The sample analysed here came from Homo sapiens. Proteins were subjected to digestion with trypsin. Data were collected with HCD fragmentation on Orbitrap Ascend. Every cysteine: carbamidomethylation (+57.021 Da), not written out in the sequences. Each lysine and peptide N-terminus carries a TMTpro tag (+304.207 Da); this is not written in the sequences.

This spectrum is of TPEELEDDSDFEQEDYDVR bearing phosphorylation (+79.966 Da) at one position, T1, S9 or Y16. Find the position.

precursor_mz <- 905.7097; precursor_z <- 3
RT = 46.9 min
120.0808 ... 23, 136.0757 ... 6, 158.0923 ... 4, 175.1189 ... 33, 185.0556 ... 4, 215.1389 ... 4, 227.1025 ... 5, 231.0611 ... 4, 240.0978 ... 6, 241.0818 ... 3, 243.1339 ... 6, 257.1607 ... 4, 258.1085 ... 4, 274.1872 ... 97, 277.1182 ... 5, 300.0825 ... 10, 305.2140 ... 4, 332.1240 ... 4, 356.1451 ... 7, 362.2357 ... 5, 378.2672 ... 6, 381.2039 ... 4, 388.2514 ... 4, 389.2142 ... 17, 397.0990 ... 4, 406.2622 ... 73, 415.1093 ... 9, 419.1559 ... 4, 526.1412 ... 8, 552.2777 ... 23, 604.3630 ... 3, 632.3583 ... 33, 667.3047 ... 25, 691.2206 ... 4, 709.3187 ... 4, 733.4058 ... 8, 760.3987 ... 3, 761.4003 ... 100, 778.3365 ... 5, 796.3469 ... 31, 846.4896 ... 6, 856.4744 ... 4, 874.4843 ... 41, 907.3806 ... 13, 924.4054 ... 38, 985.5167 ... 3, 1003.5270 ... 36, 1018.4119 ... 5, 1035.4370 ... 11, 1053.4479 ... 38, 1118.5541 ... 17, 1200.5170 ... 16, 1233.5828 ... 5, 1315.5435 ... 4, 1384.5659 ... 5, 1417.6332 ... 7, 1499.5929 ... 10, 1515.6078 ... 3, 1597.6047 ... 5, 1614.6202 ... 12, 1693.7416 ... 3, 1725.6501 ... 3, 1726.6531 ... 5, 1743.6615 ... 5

The modification sits at S9, so the peptide is TPEELEDDS[Phospho]DFEQEDYDVR. Ion(s) y6 at 796.3469, y7 at 924.4054 and y8 at 1053.4479: match for S9, no match for Y16. The assignment to S9 agrees with b1 at 406.2622, b4 at 761.4003 and b5 at 874.4843, while the assignment to T1 does not.

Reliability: high
Fragment matches: 120.0808 immonium F | 136.0757 immonium Y | 158.0923 y1-NH3 | 175.1189 y1 | 215.1389 EL-CO internal | 227.1025 PE internal | 231.0611 DD internal | 240.0978 EQ-H2O internal | 243.1339 EL internal | 257.1607 y2-NH3 | 258.1085 EQ internal | 274.1872 y2 | 277.1182 FE internal | 305.2140 cleaved tag | 356.1451 PEE internal | 378.2672 a1 | 389.2142 y3 | 406.2622 b1 | 552.2777 y4 | 604.3630 a3 | 632.3583 b3 | 667.3047 y5 | 733.4058 a4 | 761.4003 b4 | 778.3365 y6-H2O | 796.3469 y6 | 846.4896 a5 | 856.4744 b5-H2O | 874.4843 b5 | 907.3806 y7-NH3 | 924.4054 y7 | 985.5167 b6-H2O | 1003.5270 b6 | 1035.4370 y8-H2O | 1053.4479 y8 | 1118.5541 b7 | 1200.5170 y9 | 1233.5828 b8 | 1315.5435 y10 | 1384.5659 y11-H3PO4 | 1417.6332 b10-H3PO4 | 1499.5929 y12-H3PO4 | 1515.6078 b10 | 1614.6202 y13-H3PO4 | 1693.7416 b12-H3PO4 | 1743.6615 y14-H3PO4